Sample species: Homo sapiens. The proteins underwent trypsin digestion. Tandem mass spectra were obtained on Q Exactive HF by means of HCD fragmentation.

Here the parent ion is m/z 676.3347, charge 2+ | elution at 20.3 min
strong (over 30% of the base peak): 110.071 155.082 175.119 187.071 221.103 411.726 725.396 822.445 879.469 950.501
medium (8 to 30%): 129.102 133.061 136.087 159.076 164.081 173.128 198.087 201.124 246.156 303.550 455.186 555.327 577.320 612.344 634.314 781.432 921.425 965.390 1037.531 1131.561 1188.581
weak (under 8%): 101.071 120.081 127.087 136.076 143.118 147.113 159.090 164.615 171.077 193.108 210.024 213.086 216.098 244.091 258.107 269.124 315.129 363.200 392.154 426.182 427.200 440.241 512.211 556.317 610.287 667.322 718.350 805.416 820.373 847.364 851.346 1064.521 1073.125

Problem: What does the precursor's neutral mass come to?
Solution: It is 1350.655 Da, since (m/z − 1.00728) × 2 gives that value.

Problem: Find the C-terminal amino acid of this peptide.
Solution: Arginine, written R.

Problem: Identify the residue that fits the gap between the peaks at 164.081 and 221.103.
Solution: The spacing of 57.022 matches glycine (G), whose residue mass is 57.021.

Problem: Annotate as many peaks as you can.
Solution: 221.103 = b2, 175.119 = y1, 110.071 = immonium H, 1131.561 = y11, 164.081 = b1, 1188.581 = y12, 634.314 = y6, 921.425 = y9, 136.087 = a1, 246.156 = y2, 193.108 = a2, 820.373 = y8, 718.350 = b7, 667.322 = prec-H2O++, 244.091 = internal-ADG

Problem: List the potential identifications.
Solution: [+26.0157]-HGPLTADGTTEAR
Match probability: 0.85
Not ruled out: something else (0.15)

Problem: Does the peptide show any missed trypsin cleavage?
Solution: It has none.